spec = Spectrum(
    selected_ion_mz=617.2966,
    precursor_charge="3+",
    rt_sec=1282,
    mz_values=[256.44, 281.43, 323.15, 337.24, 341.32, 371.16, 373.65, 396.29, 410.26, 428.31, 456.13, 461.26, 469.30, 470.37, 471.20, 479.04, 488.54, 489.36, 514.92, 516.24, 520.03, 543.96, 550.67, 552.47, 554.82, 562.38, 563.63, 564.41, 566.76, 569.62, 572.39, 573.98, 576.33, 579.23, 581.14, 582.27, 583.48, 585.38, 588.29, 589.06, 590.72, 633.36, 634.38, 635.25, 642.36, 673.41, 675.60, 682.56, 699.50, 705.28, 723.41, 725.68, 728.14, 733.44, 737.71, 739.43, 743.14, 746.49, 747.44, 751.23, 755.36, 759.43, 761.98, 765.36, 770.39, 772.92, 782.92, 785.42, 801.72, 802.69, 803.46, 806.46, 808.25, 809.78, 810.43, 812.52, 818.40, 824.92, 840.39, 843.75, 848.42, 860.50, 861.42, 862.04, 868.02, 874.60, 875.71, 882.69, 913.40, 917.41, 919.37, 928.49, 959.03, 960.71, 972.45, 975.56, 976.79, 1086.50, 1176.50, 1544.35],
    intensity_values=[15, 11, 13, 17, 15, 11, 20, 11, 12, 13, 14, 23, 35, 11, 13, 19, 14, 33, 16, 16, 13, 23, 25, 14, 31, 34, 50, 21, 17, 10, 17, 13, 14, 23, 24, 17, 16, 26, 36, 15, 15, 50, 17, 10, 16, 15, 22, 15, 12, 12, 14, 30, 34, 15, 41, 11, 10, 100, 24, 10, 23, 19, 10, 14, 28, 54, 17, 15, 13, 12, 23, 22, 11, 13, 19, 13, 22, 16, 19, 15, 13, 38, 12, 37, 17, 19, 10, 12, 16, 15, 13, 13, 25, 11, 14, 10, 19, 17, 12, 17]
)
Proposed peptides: {"(+27.99)-DSQEEEKTEALTSAKR": "weak", "DS(+27.99)QEEEKTEALTSAKR": "very weak"}
Neutral mass: 1848.868 Da
Peaks accounted for (top candidate):
y4 461.26
y5 562.38
y6 675.60
y7 746.49
y14^2 810.43
b8 975.56
b10^2 588.29
b4-NH3 471.20
b6-H2O 728.14
y7 M+1 747.44

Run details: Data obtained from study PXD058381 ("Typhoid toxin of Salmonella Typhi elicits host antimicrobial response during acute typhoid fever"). Species sampled: Homo sapiens. Experimental condition: material: blood plasma, immunodepleted of 14 abundant proteins. The peptides result from digestion with trypsin. The instrument in this experiment was LTQ Orbitrap Elite; ions were fragmented by CID. Fragment tolerance: 0.5 m/z.